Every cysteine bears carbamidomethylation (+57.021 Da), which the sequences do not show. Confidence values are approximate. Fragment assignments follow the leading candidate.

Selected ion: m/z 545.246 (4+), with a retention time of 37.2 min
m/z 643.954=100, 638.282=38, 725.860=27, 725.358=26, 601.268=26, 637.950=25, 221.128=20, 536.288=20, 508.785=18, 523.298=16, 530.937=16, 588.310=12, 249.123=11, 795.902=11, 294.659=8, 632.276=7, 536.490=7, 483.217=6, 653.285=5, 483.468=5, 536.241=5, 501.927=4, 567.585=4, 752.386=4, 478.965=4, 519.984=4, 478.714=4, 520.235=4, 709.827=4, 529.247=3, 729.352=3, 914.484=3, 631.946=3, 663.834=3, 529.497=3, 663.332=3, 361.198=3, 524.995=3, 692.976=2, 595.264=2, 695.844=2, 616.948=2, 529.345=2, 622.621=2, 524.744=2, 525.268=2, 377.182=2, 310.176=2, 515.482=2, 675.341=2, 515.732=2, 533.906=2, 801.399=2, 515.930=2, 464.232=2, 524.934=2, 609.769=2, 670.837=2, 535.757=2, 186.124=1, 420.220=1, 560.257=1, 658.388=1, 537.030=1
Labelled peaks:
ion	m/z
y7+	801.40
y10++	595.26
y14+++	567.59
y15+++	601.27
y16+++	643.95
y16++++	483.22
y17+++	692.98
y17++++	519.98
b2+	249.12
b3+	377.18
a2+	221.13
precursor-CH4SO++++	529.25
y16++++ isotope	483.47
y17++++ isotope	520.24
precursor-CH4SO++++ isotope	529.50
Peptide matches:
  TFQTM(ox)QVHCNNM(ox)HTLGAR (prob. 0.90)
Modified residues: oxidation on M5 and oxidation on M12
Theoretical neutral mass: 2176.9565 Da
Explained intensity: 38%
Backbone bonds with an ion: 6 of 17
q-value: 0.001
Source protein: Epithelial discoidin domain-containing receptor 1 (Ddr1, Q03146)
Taxon: Mus musculus
Neutral mass: 2176.955 Da
Stretches of unproven order: M5-H8, C9-N11, M12-R18

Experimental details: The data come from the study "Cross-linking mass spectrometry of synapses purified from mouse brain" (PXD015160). The sample was taken from Mus musculus. Protein cleavage by trypsin. Data were collected with CID fragmentation on LTQ Orbitrap.